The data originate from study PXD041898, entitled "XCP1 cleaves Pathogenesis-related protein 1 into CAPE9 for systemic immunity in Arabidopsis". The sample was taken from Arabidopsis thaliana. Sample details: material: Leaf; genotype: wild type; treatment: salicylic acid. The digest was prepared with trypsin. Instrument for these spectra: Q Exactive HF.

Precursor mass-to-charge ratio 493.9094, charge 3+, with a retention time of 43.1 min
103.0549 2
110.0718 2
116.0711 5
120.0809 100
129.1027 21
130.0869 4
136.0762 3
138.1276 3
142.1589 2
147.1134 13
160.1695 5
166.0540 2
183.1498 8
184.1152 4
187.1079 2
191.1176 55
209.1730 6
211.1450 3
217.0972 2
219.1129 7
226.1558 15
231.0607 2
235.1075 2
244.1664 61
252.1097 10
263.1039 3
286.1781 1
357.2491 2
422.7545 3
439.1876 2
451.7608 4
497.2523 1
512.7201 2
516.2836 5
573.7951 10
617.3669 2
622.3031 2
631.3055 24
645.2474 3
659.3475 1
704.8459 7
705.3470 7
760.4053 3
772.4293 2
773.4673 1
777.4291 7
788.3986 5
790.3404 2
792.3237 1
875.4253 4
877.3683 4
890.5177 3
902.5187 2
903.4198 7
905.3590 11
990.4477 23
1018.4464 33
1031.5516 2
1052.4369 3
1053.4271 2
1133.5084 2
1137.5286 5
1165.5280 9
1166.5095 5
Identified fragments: 147.1134 y1; 244.1664 y2; 357.2491 y3; 617.3669 y5; 773.4673 y6; 902.5187 y7; 451.7608 y7^2; 1031.5516 y8; 516.2836 y8^2; 573.7951 y9^2; 631.3055 y10^2; 704.8459 y11^2; 219.1129 b2; 129.1027 y1-H2O; 130.0869 y1-NH3; 226.1558 y2-H2O; 622.3031 y10-H2O^2; 191.1176 a2; 183.1498 LP-CO internal; 211.1450 LP internal; 231.0607 DD internal; 235.1075 FD-CO internal; 263.1039 FD internal; 120.0809 immonium F; 136.0762 immonium Y; 705.3470 y11^2 M+1
Plausible peptides:
* AFDDEERPYLPK	99%
Modified residues: none; Calculated mass: 1478.7042 Da; Explained intensity: 66%; Precursor neutral mass: 1478.706 Da; Order not fixed by the main ion series: P8-Y9